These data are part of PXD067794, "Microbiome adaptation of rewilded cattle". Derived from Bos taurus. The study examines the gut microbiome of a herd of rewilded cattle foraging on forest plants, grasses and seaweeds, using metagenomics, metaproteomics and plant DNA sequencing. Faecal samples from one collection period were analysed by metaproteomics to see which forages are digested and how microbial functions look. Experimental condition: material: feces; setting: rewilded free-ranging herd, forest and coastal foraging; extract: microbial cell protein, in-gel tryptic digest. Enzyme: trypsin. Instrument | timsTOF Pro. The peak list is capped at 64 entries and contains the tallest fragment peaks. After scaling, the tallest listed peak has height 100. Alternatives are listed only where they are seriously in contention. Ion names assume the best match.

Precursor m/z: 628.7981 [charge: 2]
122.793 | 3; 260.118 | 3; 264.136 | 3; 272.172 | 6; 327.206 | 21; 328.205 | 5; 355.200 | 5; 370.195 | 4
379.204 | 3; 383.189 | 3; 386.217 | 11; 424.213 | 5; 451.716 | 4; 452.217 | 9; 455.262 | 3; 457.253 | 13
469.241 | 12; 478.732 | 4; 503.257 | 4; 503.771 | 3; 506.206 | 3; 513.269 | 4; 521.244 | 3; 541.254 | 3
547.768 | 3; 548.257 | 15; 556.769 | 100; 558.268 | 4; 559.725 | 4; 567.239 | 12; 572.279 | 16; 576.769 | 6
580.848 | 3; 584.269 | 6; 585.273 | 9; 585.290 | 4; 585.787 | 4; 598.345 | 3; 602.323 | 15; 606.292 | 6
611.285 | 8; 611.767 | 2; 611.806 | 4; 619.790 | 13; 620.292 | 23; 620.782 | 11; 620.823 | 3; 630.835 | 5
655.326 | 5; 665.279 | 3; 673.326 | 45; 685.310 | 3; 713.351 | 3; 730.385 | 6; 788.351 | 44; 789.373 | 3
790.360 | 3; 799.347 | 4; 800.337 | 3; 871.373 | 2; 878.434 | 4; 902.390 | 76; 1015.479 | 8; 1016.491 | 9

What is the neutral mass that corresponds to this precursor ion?
The calculation (m/z − 1.00728) × 2 returns 1255.582 Da.

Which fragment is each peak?
556.769: y10++ | 902.390: y8 | 673.326: y6 | 788.351: y7 | 620.292: prec-NH3++ | 572.279: y5 | 548.257: y10-NH3++ | 457.253: y4 | 619.790: prec-H2O++ | 469.241: b5 | 567.239: b6-NH3 | 386.217: y3 | 585.273: y11++ | 1016.491: y9 13C | 452.217: b5-NH3 | 1015.479: y9 | 584.269: b6 | 272.172: y2 | 576.769: y11-NH3++ | 355.200: b4 | 655.326: y6-H2O | 685.310: b7 | 800.337: b8 | 547.768: y10-H2O++ | 871.373: b9

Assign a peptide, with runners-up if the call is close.
SGPINDTDANPR
Reliability: almost certain

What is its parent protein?
Caspase-3 (CASP7, A0AAA9S706), residues 227 to 238.